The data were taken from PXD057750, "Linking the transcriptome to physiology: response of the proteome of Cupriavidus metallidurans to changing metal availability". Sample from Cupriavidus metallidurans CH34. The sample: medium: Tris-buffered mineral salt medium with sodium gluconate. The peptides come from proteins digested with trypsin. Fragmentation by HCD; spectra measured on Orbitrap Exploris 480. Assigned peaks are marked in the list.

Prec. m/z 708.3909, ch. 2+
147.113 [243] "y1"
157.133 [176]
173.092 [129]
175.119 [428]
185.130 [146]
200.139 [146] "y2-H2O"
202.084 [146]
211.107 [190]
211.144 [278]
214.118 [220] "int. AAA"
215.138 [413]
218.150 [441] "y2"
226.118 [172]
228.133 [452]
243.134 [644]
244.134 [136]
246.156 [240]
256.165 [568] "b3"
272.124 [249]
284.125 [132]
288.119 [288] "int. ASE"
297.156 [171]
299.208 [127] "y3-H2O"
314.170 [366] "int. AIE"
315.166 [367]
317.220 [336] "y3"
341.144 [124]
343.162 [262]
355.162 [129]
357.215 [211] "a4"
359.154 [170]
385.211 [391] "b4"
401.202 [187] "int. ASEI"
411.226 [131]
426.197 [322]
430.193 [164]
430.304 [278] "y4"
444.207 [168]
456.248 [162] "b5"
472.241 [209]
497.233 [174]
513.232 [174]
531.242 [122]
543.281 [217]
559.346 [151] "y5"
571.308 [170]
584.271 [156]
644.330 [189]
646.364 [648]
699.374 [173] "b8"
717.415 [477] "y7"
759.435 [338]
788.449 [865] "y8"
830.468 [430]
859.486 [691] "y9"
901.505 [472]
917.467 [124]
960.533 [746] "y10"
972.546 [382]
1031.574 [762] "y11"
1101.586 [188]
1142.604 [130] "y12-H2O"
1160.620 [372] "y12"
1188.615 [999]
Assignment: AAIEATAAASEIVAK
Assignment confidence: 0.99
Elemental formula: C61H106N16O22
Bond coverage: 11 of 14
Organism: Cupriavidus metallidurans
Measured neutral mass: 1414.767 Da
Residues the ladder does not order: A1-I3, A9-S10
Likely also present: VQSEAAAIASLEAR [z=2] - y1 175.12, b2 228.13, y2 246.16, b3 315.17, b4 444.21, y7 759.44, y10 972.55, y11 1101.59